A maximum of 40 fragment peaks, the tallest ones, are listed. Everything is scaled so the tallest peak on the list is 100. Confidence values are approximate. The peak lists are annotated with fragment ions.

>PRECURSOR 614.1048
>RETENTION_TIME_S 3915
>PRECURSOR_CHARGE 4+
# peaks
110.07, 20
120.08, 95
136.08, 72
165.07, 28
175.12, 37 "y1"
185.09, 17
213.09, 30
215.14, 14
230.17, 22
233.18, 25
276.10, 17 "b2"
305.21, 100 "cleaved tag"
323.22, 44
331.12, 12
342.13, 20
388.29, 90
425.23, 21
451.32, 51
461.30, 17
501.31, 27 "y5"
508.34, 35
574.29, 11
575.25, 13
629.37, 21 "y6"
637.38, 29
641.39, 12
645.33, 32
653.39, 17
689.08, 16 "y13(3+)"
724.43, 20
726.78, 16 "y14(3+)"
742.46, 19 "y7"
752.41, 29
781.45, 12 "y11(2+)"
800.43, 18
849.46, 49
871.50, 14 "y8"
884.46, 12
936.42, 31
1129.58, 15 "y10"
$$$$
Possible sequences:
- M(+15.99)QLAK(+304.21)K(+304.21)EEELQAALAR (confidence 99%)
Formula: C94[13C]14H187N25[15N]4O32S; Theoretical neutral mass: 2452.3969 Da; Error: -2.8 ppm; Intensity explained: 25%; Bond coverage: 9 of 15; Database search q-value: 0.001; Precursor neutral mass: 2452.390 Da; Residues the ladder does not order: M1-Q2, A4-K5, A12-A15

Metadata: Sample source (organism): Homo sapiens. Peptides were generated by digestion with trypsin. Instrument used: Orbitrap Exploris 480. Fragmentation used: HCD.